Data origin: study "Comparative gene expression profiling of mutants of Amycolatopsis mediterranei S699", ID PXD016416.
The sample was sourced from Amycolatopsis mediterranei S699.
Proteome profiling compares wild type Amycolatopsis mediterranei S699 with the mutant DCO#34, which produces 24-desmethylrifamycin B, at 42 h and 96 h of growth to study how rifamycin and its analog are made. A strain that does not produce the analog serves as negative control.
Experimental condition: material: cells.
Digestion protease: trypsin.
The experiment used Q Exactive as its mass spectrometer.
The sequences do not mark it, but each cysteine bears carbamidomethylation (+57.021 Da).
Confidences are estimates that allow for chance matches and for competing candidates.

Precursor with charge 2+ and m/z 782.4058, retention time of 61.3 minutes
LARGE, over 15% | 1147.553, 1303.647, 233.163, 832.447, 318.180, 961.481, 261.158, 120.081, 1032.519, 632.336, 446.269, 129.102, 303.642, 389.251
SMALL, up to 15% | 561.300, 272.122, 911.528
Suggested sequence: LFGVDAESLADSIAR
Confidence in the match: 99%
Next best: -
Mods: none | Formula: C68H110N18O24 | Calculated mass: 1562.7940 Da | Precursor error: +1.9 ppm | Share of listed intensity explained: 91% | Bond coverage: 9 of 14 | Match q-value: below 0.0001 | From protein: Transketolase (RAM_03330, A0A9R0NR95) | Precursor neutral mass: 1562.797 Da | Residues whose order the peaks leave open: L1-F2, S8-L9, S12-R15
Peaks accounted for: 446.269 = y4, 561.300 = y5 +D, 632.336 = y6 +A, 832.447 = y8 +SL, 961.481 = y9 +E, 1032.519 = y10 +A, 1147.553 = y11 +D, 1303.647 = y13 +GV, 261.158 = b2 +LF, 318.180 = b3 +G, 233.163 = a2, 272.122 = internal GVD, 120.081 = imm F